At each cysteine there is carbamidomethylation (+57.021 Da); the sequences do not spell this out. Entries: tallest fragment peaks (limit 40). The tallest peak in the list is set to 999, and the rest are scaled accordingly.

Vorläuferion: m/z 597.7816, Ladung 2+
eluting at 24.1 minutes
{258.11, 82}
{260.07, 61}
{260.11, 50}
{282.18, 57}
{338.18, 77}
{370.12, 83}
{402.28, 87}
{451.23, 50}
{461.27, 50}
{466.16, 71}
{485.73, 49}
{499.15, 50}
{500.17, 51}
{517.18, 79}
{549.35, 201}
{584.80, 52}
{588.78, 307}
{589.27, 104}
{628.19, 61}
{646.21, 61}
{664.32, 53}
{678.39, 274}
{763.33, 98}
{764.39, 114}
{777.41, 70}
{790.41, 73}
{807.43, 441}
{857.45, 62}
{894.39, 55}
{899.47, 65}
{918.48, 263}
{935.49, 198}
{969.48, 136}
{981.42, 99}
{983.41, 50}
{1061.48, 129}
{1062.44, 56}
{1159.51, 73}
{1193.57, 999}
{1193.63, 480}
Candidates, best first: {"[Formyl]-ACQEEFVKR": 0.80, "something else": 0.20}
Peak identities: 402.28: y3 +VKR | 549.35: y4 +F | 678.39: y5 +E | 807.43: y6 +E | 935.49: y7 +Q | 260.07: b2 +[Formyl]-AC | 517.18: b4 +QE | 646.21: b5 +E | 790.41: y6-17 | 918.48: y7-17 | 370.12: b3-18 | 499.15: b4-18 | 628.19: b5-18 | 588.78: parent-18^2 | 589.27: parent-17^2 | 258.11: int(QE)

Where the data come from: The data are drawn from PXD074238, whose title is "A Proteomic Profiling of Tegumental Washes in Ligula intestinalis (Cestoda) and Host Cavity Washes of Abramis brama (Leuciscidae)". Recorded for this sample: extract: PBS wash with protease inhibitors. Peptides were generated by digestion with trypsin. Spectra from timsTOF Pro.